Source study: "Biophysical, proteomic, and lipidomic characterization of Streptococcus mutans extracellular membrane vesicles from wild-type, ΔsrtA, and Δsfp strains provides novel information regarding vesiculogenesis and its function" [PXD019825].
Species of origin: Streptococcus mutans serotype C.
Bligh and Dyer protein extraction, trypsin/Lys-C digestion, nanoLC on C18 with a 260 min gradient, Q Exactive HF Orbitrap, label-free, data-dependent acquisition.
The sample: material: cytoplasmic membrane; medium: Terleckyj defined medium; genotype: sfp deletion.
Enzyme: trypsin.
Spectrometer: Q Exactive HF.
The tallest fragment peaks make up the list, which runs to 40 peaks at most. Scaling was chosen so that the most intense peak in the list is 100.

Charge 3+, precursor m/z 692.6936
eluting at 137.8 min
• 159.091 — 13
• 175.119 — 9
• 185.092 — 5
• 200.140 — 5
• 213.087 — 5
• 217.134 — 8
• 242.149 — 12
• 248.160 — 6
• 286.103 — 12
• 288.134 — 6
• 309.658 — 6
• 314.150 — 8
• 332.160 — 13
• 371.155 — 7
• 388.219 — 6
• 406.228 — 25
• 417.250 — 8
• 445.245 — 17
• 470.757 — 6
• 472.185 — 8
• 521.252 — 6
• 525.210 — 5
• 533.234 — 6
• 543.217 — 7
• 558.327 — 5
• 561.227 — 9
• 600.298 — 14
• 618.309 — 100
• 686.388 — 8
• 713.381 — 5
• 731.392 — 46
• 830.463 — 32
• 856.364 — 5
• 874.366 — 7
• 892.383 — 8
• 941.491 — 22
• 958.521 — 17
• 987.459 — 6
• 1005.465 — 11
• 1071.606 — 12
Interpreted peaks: 248.16 = y2 +TK, 406.23 = y4 +GT, 521.25 = y5 +D, 618.31 = y6 +P, 309.66 = y6^2, 731.39 = y7 +L, 830.46 = y8 +V, 958.52 = y9 +Q, 1071.61 = y10 +I, 388.22 = y4-H2O, 600.30 = y6-H2O, 713.38 = y7-H2O, 941.49 = y9-NH3, 470.76 = y9-H2O^2, 286.10 = b3-NH3, 472.19 = b4-NH3, 543.22 = b5-NH3, 874.37 = b8-NH3, 987.46 = b9-NH3, 185.09 = int. PS, 213.09 = int. PD, 242.15 = int. IQ, 288.13 = int. TW, 314.15 = int. PSF-H2O, 332.16 = int. PSF, 371.16 = int. PDGT, 445.25 = int. PSFL, 558.33 = int. PSFLI, 686.39 = int. PSFLIQ, 159.09 = imm W
Assignment: NSTWAPSFLIQVLPDGTTK via the M+1 peak
Probability correct: 0.90
PTMs: none; Elemental formula: C95H147N23O29; Backbone bonds with an ion: 8 of 18; Order taken from the database: N1-L9, G16-T17, T18-K19